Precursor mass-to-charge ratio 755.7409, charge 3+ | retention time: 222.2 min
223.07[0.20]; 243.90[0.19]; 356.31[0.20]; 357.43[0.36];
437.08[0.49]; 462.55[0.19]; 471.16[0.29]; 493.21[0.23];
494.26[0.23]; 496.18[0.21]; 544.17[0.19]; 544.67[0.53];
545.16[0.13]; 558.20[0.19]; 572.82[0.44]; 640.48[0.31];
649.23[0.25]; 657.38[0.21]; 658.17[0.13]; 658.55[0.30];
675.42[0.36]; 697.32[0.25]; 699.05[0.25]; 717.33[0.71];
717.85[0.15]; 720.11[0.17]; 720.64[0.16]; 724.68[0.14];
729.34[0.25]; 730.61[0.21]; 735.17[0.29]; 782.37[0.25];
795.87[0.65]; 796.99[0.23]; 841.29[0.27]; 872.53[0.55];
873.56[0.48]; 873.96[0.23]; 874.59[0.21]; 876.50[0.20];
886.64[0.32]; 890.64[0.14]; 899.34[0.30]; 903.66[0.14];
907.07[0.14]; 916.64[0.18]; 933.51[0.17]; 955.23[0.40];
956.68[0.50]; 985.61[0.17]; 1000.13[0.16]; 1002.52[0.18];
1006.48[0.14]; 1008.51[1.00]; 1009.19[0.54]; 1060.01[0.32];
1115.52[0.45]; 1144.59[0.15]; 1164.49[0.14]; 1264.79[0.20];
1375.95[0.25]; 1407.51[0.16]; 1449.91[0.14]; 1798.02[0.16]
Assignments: 223.07 [a2+], 357.43 [y3+], 437.08 [y8++], 544.17 [b5-H2O+], 558.20 [y10++], 657.38 [b6-H2O+], 675.42 [b6+], 697.32 [b13++], 717.33 [y13++], 795.87 [y15++], 872.53 [y8+], 890.64 [b9+], 955.23 [b18++], 985.61 [b10-H2O+], 1008.51 [y19++], 1060.01 [b20++], 1115.52 [y10+], 1264.79 [b12+], 1375.95 [y12+]
Possible sequences:
- SYPITIASGLFNEPASFLPLK | probable
Modified residues: none | Bonds covered: 9 of 20 | From protein: 3-dehydroquinate synthase (aroB, Q8X824) | Protein positions: 12-32 | Organism: Escherichia coli | Observed mass: 2264.201 Da

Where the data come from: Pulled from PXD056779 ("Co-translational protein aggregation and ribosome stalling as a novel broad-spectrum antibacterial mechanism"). The sample was taken from Escherichia coli. Sample details: material: cells. Enzymatic digestion was performed using trypsin. Instrument = LTQ Orbitrap Elite. The fragment scans are low resolution (about ±0.5 m/z).